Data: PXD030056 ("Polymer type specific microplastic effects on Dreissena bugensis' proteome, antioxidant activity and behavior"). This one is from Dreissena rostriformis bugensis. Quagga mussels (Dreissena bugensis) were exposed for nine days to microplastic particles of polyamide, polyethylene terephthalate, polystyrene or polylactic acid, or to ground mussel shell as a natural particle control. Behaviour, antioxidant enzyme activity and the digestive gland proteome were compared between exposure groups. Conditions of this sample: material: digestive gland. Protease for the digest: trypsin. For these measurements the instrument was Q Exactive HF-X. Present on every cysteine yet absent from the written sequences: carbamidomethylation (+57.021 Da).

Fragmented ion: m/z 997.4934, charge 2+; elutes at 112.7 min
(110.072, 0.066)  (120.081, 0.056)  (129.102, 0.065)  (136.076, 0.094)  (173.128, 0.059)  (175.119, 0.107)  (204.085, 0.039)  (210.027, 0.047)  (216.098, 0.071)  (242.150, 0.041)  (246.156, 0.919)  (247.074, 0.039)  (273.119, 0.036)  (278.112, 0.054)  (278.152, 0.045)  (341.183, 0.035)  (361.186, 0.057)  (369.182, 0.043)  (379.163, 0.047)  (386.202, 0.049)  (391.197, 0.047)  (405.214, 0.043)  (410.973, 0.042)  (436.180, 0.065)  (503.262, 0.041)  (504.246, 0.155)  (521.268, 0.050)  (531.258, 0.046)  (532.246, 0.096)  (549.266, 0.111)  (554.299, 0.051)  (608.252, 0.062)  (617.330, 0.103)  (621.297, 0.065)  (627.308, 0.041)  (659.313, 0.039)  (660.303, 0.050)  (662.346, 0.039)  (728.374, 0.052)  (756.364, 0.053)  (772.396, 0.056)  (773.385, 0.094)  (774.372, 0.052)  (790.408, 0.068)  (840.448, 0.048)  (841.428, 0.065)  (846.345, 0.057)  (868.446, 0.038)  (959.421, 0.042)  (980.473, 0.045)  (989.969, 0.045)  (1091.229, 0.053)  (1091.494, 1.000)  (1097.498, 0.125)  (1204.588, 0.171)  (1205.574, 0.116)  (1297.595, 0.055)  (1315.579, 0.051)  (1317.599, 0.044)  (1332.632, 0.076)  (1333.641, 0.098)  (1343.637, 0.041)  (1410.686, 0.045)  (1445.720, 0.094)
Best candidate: LGTNYLQIPVNCPYN[Deamidated]AR
Confidence in the match: 99%
Calculated monoisotopic mass: 1992.9727 Da
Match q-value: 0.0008
Protein match: Catalase (DPMN_042143, A0A9D4HWP6)
Position in protein: 363-379
Stretches of unproven order: L1-N4, P9-C12, P13-Y14
Peaks accounted for:
1091.494	y9
246.156	y2
1204.588	y10
549.266	b5
175.119	y1
1333.641	y11 isotope
532.246	b5-NH3
773.385	b7-NH3
136.076	imm Y
1445.720	y12
1332.632	y11
216.098	internal-TN
790.408	b7
436.180	internal-GTNY
621.297	y5
361.186	y3
772.396	b7-H2O
278.112	internal-NY
521.268	a5
386.202	b4
391.197	internal-NYL
379.163	internal-TNY
531.258	b5-H2O
405.214	internal-YLQ
242.150	internal-LQ
662.346	b6
273.119	internal-GTN